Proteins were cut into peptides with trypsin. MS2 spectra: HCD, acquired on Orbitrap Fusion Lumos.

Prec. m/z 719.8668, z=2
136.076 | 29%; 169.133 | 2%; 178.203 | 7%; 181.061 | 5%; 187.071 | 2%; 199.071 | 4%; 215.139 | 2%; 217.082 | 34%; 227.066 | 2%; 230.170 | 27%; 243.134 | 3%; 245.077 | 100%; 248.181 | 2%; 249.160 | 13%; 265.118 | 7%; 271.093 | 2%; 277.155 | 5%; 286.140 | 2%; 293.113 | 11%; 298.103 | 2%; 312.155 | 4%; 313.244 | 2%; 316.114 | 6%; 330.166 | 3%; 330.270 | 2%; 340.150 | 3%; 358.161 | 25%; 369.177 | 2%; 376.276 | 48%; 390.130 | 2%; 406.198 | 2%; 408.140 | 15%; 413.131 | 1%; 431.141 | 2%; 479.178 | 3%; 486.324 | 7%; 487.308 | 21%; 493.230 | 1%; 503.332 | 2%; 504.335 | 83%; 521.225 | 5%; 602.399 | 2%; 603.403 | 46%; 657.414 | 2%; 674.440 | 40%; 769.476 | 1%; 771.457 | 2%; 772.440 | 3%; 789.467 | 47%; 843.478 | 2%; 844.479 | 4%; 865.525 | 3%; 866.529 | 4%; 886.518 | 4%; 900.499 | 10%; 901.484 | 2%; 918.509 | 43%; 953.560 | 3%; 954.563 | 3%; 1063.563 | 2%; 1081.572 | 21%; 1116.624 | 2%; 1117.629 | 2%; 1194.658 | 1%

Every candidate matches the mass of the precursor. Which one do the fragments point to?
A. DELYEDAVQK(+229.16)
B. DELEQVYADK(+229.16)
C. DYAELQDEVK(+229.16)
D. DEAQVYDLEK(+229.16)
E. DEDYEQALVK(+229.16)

A, namely DELYEDAVQK(+229.16). b and y ions matched in the spectrum: 11 for A, 5 for B, 2 for C, 4 for D and 3 for E.

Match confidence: 99%
Fragment ions:
y1 376.276
y2 504.335
y3 603.403
y4 674.440
y5 789.467
y6 918.509
y7 1081.572
y8 1194.658
b2 245.077
b3 358.161
b4 521.225
y2-H2O 486.324
y2-NH3 487.308
y4-NH3 657.414
y5-H2O 771.457
y5-NH3 772.440
y6-H2O 900.499
y6-NH3 901.484
y7-H2O 1063.563
b2-H2O 227.066
b3-H2O 340.150
a2 217.082
a3 330.166
a4 493.230
internal DA 187.071
internal EL-CO 215.139
internal EL 243.134
internal LY-CO 249.160
internal YE-CO 265.118
internal LY 277.155
internal DAV 286.140
internal YE 293.113
internal EDA-H2O 298.103
internal EDA 316.114
internal YED-H2O 390.130
internal ELY 406.198
internal YED 408.140
internal YEDA 479.178
Y immonium 136.076
cleaved tag 230.170